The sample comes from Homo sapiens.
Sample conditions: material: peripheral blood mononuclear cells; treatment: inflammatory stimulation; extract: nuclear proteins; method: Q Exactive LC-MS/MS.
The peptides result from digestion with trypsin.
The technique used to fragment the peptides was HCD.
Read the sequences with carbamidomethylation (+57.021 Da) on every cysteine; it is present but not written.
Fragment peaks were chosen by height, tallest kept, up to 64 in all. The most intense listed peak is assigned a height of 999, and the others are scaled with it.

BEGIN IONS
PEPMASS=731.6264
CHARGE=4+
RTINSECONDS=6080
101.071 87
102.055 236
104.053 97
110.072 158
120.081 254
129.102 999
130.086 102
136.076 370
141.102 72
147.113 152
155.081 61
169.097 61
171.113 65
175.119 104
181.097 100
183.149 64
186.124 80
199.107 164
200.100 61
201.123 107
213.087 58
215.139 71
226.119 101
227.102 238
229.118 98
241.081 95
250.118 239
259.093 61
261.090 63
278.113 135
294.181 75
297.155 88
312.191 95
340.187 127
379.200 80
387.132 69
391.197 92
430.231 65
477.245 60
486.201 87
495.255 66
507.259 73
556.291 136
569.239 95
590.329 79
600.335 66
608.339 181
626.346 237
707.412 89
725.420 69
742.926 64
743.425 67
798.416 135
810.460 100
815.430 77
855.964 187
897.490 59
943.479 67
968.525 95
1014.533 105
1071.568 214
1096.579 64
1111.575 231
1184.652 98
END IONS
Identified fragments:
147.11	y1 +K
379.20	y3 +TM
507.26	y4 +Q
798.42	y6 +YK
897.49	y7 +V
968.53	y8 +A
1096.58	y9 +Q
742.93	y12^2+ +LFK
855.96	y14^2+ +PE
626.35	b6
725.42	b7 +V
129.10	y1-18
130.09	y1-17
181.10	y3-18^2+
391.20	y6-17^2+
297.16	b3-18
495.26	b5-18
608.34	b6-18
707.41	b7-18
102.06	a1
294.18	internal-PTI-18
312.19	internal-PTI
340.19	internal-PEL
101.07	Imm-Q
104.05	Imm-M
120.08	Imm-F
136.08	Imm-Y
743.43	y12^2+ isotope
Rank 1: EGKPTIVEEDDPELFKQAVYKQTMK - 90%
Modified residues: none; Elemental formula: C130H207N31O43S; Calculated monoisotopic mass: 2922.4685 Da; Protein: DnaJ homolog subfamily C member 8 (DNAJC8, O75937); Protein positions: 144-168; Taxon: Homo sapiens